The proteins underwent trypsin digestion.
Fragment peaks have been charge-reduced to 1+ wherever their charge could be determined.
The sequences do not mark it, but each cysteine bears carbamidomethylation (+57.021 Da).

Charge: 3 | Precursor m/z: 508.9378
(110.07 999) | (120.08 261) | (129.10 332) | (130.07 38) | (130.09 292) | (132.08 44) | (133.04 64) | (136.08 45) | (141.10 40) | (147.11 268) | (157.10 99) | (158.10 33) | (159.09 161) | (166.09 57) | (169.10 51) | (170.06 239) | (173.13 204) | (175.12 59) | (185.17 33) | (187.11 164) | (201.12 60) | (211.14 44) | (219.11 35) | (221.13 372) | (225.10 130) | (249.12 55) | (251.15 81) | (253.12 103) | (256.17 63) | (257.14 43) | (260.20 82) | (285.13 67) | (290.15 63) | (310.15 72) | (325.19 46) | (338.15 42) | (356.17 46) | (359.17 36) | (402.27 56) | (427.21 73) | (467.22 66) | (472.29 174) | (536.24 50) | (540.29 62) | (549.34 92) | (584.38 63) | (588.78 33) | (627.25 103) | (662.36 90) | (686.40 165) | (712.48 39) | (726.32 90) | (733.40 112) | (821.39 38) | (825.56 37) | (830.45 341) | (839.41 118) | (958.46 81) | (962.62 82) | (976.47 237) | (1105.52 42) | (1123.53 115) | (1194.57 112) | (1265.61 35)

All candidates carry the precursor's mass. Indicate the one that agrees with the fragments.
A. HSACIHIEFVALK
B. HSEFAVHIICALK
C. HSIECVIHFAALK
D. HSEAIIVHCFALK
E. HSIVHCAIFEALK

HSIECVIHFAALK, choice C. The b and y ion matches total 5 for A, 5 for B, 14 for C, 5 for D and 5 for E.

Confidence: 99%
Peak assignments:
  147.11 y1
  260.20 y2
  402.27 y4
  549.34 y5
  686.40 y6
  225.10 b2
  467.22 b4
  627.25 b5
  726.32 b6
  839.41 b7
  976.47 b8
  1123.53 b9
  1194.57 b10
  1265.61 b11
  129.10 y1-H2O
  130.09 y1-NH3
  821.39 b7-H2O
  958.46 b8-H2O
  1105.52 b9-H2O
  588.78 b10-H2O²⁺
  173.13 internal-SI-CO
  201.12 internal-SI
  219.11 internal-FA
  251.15 internal-IH
  256.17 internal-AAL
  257.14 internal-HF-CO
  285.13 internal-HF
  290.15 internal-FAA
  356.17 internal-HFA
  427.21 internal-HFAA
  110.07 imm H
  120.08 imm F
  133.04 imm C(cam)